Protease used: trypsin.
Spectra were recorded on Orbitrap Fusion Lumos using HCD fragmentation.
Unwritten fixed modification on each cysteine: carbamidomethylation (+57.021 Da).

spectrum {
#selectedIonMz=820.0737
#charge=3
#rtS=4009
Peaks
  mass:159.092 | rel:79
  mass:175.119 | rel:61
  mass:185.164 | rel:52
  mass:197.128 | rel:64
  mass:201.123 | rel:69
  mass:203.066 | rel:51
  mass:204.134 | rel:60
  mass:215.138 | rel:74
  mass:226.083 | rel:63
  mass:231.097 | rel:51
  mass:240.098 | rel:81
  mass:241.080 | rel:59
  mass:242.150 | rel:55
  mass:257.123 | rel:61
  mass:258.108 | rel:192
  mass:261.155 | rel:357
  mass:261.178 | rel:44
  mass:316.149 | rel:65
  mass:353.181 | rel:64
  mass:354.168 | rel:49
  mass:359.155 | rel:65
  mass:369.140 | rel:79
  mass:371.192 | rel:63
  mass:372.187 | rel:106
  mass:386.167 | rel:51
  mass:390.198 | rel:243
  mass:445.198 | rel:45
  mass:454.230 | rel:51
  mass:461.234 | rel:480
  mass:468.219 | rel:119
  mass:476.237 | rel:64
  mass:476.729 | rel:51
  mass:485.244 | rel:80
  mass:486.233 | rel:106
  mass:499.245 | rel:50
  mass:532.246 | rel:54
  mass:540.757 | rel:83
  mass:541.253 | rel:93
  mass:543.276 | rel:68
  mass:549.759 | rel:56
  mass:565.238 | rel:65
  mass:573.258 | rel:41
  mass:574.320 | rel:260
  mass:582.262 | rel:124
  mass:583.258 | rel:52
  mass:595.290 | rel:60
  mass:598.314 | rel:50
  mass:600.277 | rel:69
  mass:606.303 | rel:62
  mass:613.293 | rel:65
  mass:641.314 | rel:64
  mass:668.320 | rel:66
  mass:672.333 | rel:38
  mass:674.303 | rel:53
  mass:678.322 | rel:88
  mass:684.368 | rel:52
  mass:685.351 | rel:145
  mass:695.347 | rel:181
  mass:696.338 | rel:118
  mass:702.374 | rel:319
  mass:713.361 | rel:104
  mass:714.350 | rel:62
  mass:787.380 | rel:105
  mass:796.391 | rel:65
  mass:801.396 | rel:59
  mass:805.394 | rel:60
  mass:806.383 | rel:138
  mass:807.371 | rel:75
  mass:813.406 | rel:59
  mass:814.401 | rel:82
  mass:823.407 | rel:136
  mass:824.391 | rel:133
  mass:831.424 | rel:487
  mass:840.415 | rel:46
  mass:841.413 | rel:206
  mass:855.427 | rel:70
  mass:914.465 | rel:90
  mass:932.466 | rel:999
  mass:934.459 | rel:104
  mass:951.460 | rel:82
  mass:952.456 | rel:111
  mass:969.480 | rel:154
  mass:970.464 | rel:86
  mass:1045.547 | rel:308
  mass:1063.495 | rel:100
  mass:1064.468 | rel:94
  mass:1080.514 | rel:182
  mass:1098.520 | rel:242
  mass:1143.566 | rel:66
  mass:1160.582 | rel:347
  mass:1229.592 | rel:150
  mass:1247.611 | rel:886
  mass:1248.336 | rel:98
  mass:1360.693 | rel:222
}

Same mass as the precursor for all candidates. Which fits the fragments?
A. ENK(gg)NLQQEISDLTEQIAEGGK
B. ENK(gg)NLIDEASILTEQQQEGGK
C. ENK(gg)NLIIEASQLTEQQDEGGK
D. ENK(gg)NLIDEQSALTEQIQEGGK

Option: A; peptide: ENK(gg)NLQQEISDLTEQIAEGGK.

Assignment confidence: confident, 99%
What each peak is: int(LT-H2O) 197.13, int(IS) 201.12, int(SD) 203.07, y2 204.13, int(LT) 215.14, b2-H2O 226.08, int(TE) 231.10, int(QE-H2O) 240.10, int(LQ) 242.15, int(QQ) 257.12, int(QE) 258.11, y3 261.16, int(ISD) 316.15, int(QEI-H2O) 353.18, int(TEQ) 359.16, int(QEI) 371.19, y4-H2O 372.19, int(QQE) 386.17, y4 390.20, y5 461.23, b3-H2O 468.22, b7-H2O++ 476.24, b7-NH3++ 476.73, b7++ 485.24, b3 486.23, b8-H2O++ 540.76, b8-NH3++ 541.25, b8++ 549.76, y6 574.32, b4-H2O 582.26, b4-NH3 583.26, b4 600.28, b9++ 606.30, b10-NH3++ 641.31, y13-NH3++ 672.33, y7-H2O 684.37, y7-NH3 685.35, b5-H2O 695.35, b5-NH3 696.34, y7 702.37, b5 713.36, b13-H2O++ 805.39, y8-H2O 813.41, b13++ 814.40, b6-H2O 823.41, b6-NH3 824.39, y8 831.42, b6 841.41, y9-H2O 914.47, y9 932.47, b7-H2O 951.46, b7-NH3 952.46, b7 969.48, y10 1045.55, b8-H2O 1080.51, b8 1098.52, y11-NH3 1143.57, y11 1160.58, y12-H2O 1229.59, y12 1247.61, y13 1360.69